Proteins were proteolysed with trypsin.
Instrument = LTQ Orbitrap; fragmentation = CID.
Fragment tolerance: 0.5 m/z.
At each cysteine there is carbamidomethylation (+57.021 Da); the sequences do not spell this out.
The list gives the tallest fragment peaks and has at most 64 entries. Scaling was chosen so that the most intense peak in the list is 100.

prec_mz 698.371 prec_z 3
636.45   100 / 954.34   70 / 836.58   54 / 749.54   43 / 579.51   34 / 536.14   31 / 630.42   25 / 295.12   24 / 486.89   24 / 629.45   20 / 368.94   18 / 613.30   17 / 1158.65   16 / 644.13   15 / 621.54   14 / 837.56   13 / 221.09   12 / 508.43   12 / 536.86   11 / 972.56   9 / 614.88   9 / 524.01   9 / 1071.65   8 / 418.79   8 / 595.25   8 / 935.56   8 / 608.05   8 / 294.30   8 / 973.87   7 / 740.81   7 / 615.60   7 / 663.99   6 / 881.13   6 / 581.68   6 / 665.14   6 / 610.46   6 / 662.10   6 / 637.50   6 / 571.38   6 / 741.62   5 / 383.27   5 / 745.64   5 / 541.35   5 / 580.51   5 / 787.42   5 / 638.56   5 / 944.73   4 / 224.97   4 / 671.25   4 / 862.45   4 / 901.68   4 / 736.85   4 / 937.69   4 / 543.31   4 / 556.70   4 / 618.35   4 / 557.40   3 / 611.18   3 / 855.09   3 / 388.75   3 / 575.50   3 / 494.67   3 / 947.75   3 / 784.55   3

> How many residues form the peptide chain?
It contains 20 residues.

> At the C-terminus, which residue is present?
Lysine, K.

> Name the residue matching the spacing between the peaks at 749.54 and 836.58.
Between the peaks lies a gap of 87.04, matching serine (S), for which the residue mass is 87.03.

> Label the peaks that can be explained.
mz,ion
954.34,y(18)^2+
836.58,y(8)
749.54,y(7)
629.45,b(12)^2+
613.30,b(6)
1158.65,b(11)
621.54,y(5)
837.56,y(8) iso1
508.43,y(4)
418.79,y(8)^2+
935.56,y(9)
294.30,y(2)
663.99,b(13)-H2O^2+
610.46,y(12)^2+
855.09,y(16)^2+
784.55,b(16)-H2O^2+

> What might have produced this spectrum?
SVPTDINFVNAVSGALDVFK 0.99